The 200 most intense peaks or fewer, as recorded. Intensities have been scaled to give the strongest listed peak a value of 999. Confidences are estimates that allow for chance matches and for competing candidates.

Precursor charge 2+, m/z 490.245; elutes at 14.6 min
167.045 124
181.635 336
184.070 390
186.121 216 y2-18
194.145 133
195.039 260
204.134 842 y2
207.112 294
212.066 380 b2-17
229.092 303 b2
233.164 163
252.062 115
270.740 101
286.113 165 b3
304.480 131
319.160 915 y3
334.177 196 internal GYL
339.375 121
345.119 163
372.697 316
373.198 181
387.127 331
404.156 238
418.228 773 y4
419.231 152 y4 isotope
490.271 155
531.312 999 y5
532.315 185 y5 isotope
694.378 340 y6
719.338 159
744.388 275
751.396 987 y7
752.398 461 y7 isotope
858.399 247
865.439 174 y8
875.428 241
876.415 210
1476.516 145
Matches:
* NNGYLVDGK - almost certain
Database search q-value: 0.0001
From protein: Glutathione S-transferase 1 (GTT1, P40582)
Residues: 170-178
Organism: Saccharomyces cerevisiae
Observed mass: 978.475 Da
Residues the ladder does not order: G8-K9

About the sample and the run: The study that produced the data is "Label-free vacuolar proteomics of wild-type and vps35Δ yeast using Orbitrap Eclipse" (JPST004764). organism=Saccharomyces cerevisiae. The sample: strain: BY4741; material: isolated vacuoles; genotype: vps35 deletion; time: stationary phase. Digested with trypsin. Instrument = Orbitrap Eclipse; fragmentation = HCD.